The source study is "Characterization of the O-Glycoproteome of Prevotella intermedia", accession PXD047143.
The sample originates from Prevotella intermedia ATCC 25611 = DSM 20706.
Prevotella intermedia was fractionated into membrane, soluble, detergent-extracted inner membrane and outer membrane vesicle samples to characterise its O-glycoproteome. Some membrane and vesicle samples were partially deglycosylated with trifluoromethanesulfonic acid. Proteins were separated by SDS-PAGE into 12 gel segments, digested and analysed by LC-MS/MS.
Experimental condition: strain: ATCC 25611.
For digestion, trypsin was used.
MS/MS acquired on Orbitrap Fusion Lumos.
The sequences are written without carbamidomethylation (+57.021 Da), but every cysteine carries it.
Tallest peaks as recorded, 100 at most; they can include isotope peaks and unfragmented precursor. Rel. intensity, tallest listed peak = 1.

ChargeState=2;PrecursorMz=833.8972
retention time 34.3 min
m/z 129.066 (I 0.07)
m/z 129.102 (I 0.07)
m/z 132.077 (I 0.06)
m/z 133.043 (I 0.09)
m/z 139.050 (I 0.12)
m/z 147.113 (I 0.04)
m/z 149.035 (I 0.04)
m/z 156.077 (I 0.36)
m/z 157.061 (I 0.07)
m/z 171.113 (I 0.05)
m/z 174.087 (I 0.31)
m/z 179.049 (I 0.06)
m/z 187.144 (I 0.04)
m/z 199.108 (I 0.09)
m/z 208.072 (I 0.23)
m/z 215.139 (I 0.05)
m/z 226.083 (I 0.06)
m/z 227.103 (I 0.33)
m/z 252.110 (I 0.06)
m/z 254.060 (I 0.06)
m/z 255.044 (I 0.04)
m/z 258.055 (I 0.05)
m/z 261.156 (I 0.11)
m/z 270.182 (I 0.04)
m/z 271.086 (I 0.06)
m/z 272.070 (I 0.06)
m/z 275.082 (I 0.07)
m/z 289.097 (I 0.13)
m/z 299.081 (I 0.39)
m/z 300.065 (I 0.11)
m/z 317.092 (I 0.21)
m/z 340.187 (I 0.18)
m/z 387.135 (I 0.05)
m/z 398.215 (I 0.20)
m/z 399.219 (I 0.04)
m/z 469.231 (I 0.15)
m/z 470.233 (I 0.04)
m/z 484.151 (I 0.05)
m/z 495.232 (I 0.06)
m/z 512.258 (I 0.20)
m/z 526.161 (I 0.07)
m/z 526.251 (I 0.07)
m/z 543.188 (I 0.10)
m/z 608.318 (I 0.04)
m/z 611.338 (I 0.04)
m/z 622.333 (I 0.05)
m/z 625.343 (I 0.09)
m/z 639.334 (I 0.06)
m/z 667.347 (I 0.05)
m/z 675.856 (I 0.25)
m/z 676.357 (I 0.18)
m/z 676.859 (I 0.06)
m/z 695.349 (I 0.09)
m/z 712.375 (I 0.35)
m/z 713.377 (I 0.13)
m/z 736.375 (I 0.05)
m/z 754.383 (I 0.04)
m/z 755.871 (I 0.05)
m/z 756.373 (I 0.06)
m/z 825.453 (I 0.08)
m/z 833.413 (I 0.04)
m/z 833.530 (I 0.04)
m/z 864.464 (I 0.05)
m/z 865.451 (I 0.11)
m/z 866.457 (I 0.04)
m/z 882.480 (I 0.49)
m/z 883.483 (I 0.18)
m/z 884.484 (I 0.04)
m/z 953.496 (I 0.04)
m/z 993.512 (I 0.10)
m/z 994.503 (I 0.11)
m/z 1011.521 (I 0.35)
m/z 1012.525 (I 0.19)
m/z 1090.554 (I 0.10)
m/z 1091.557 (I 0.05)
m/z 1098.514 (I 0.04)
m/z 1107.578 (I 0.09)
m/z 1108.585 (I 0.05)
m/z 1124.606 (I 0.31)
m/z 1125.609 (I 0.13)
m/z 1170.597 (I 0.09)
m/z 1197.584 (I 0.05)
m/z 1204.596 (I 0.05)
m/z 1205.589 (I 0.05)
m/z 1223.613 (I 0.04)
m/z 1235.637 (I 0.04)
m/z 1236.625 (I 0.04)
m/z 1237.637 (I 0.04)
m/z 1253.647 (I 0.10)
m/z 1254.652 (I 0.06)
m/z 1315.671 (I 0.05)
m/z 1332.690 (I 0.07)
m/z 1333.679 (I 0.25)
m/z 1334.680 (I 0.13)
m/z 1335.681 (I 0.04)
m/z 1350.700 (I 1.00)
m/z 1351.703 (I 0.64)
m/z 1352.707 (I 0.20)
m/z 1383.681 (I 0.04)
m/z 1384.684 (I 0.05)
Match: [Acetyl]-NCPELEGISLNHNK (likely)
Neutral mass: 1665.780 Da
Peak assignments:
  129.066 a1
  129.102 y1-18
  133.043 imm C(cam)
  147.113 y1
  157.061 b1
  171.113 GI internal
  199.108 PE-28 internal
  227.103 PE internal
  252.110 NH internal
  261.156 y2
  289.097 a2
  299.081 b2-18
  300.065 b2-17
  317.092 b2
  340.187 PEL internal
  387.135 CPE internal
  398.215 y3
  399.219 y3 isotope
  469.231 PELE internal
  470.233 PELE internal isotope
  495.232 y4-17
  512.258 y4
  526.161 b4-17
  526.251 PELEG internal
  543.188 b4
  608.318 y5-17
  625.343 y5
  639.334 PELEGI internal
  667.347 y12-17^2
  675.856 y12^2
  676.357 y12^2 isotope
  676.859 y12^2 2nd isotope
  695.349 y6-17
  712.375 y6
  713.377 y6 isotope
  755.871 y13^2
  756.373 y13^2 isotope
  825.453 y7
  864.464 y8-18
  865.451 y8-17
  866.457 y8-17 isotope
  882.480 y8
  883.483 y8 isotope
  884.484 y8 2nd isotope
  993.512 y9-18
  994.503 y9-17
  1011.521 y9
  1012.525 y9 isotope
  1107.578 y10-17
  1108.585 y10-17 isotope
  1124.606 y10
  1125.609 y10 isotope
  1235.637 y11-18
  1236.625 y11-17
  1237.637 y11-17 isotope
  1253.647 y11
  1254.652 y11 isotope
  1332.690 y12-18
  1333.679 y12-17
  1334.680 y12-17 isotope
  1335.681 y12-17 2nd isotope
  1350.700 y12
  1351.703 y12 isotope
  1352.707 y12 2nd isotope